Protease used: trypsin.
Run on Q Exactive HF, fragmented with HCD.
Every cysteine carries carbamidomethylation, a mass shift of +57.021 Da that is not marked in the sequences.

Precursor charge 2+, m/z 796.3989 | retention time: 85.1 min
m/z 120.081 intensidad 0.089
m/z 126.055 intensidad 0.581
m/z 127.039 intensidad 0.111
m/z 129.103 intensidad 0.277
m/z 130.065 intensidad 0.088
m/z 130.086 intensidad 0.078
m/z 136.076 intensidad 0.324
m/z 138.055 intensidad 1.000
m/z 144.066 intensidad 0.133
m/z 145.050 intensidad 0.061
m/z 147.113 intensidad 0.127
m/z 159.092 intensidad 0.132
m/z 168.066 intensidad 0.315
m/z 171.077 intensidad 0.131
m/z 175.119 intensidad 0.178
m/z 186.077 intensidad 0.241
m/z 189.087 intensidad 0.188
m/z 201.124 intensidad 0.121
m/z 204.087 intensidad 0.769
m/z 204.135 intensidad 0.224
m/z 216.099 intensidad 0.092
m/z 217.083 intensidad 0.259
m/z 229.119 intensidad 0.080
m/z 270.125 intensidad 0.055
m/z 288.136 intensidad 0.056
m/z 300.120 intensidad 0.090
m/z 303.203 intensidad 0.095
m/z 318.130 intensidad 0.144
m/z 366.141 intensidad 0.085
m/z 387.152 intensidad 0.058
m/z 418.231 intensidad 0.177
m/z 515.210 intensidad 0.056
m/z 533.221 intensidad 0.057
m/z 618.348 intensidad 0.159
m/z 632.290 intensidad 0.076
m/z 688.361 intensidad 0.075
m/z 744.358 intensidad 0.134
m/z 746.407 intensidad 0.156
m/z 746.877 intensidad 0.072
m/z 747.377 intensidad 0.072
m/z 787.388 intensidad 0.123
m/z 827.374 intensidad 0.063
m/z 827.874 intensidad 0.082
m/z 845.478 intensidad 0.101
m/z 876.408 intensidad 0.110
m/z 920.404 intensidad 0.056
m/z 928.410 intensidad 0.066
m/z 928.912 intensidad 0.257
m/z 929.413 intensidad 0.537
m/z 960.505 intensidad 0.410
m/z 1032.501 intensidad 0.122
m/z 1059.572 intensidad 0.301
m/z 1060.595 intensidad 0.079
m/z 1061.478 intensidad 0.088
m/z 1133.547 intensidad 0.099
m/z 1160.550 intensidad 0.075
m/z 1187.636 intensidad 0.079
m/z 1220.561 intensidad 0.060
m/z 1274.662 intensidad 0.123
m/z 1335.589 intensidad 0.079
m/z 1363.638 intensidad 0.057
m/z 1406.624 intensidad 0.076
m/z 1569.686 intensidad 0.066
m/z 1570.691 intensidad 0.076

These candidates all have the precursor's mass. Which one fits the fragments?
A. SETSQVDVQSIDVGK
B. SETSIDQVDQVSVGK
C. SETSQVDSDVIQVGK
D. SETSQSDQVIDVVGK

Choice A (SETSQVDVQSIDVGK).

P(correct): 0.99
Ions assigned:
- y1-H2O, 129.103
- y1-NH3, 130.086
- y1, 147.113
- a2, 189.087
- y2, 204.135
- b2, 217.083
- b3-H2O, 300.120
- y3, 303.203
- b3, 318.130
- b4-H2O, 387.152
- y4, 418.231
- b5-H2O, 515.210
- b5, 533.221
- y6, 618.348
- b6, 632.290
- y13++, 688.361
- y7, 746.407
- parent-H2O++, 787.388
- y8, 845.478
- y9, 960.505
- y10, 1059.572
- b10, 1061.478
- y11, 1187.636
- y12, 1274.662